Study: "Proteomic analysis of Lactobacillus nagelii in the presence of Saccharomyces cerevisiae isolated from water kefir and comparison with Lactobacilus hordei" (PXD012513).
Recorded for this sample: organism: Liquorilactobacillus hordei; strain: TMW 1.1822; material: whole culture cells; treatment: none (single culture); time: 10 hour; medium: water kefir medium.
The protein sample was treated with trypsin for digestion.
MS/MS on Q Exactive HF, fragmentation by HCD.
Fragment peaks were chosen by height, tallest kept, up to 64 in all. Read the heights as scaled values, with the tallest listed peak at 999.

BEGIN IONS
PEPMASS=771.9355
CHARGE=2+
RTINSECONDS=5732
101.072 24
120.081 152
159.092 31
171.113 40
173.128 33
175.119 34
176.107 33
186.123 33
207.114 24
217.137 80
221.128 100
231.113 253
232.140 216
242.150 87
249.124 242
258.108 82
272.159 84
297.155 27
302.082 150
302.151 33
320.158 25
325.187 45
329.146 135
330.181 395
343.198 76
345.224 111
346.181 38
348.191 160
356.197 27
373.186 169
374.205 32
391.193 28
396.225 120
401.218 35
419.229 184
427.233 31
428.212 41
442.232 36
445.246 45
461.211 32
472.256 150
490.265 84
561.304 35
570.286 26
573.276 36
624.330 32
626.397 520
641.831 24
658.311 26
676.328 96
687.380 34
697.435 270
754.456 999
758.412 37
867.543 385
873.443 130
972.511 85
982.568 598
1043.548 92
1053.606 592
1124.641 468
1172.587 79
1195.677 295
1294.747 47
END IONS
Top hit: FTVAAADLGAPALIGR (prob. 0.99)
Mods: none; Molecular formula: C70H115N19O20; Theoretical neutral mass: 1541.8566 Da; Precursor error: -0.1 ppm; Backbone bonds with an ion: 12 of 15; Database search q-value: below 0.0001; Observed mass: 1541.856 Da; Residues the ladder does not order: F1-T2, P11-L13
Assigned peaks: y8+ = 754.456, y10+ = 982.568, y11+ = 1053.606, y6+ = 626.397, y12+ = 1124.641, b3-H2O+ = 330.181, y9+ = 867.543, y13+ = 1195.677, y7+ = 697.435, b2-H2O+ = 231.113, b2+ = 249.124, y2+ = 232.140, b4+ = 419.229, b3+ = 348.191, imm(F) = 120.081, b5-H2O+ = 472.256, int AAAD = 329.146, y3+ = 345.224, a2+ = 221.128, b7+ = 676.328, int VAA = 242.150, b5+ = 490.265, int TVA = 272.159, int AAD = 258.108, int TVAA = 343.198, y14+ = 1294.747, int VA = 171.113, b6+ = 561.304, b4-H2O+ = 401.218, y1+ = 175.119, int GAPA = 297.155
Apparently also in the isolation window: MLQEAVDALIDNGR/2 at m/z 772.89, with y3+ = 346.181, y4+ = 461.211, y6+ = 687.380, y7+ = 758.412, y8+ = 873.443, y9+ = 972.511, y10+ = 1043.548, y11+ = 1172.587